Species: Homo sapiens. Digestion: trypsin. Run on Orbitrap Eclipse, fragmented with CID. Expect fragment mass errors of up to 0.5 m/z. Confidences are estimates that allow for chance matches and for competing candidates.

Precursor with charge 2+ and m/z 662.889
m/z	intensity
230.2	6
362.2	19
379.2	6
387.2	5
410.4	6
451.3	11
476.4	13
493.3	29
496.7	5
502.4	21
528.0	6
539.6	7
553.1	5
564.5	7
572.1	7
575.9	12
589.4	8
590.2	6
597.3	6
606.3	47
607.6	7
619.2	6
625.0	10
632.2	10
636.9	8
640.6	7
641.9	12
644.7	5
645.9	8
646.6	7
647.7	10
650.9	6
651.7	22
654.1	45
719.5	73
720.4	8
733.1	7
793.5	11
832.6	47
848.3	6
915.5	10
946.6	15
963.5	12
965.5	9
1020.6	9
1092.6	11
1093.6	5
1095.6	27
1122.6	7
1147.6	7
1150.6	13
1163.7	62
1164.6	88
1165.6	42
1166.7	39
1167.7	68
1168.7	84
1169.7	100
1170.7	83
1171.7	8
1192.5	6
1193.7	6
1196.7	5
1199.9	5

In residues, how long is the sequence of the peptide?
9 residues long.

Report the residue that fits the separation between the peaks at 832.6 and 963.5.
The gap comes to 130.9. The residue that fits is methionine (M), residue mass 131.0.

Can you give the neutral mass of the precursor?
Neutral mass = 2 × (m/z − 1.00728) = 1323.763 Da.

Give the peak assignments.
| m/z | ion |
|---|---|
| 379.2 | y3 +GFR |
| 832.6 | y7 |
| 963.5 | y8 +M |
| 362.2 | b1 +(tmtpro)-G |
| 946.6 | b6 |
| 1150.6 | b8 +GF |
| 493.3 | b2 or y4 |
| 606.3 | y5 or b3 |
| 719.5 | y6 or b4 |
| 654.1 | precursor-H2O²⁺ |

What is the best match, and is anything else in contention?
(tmtpro)-GMLILNGFR (confident, 99%)

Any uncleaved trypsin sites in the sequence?
The peptide contains none.

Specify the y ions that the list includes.
y3, y7 and y8.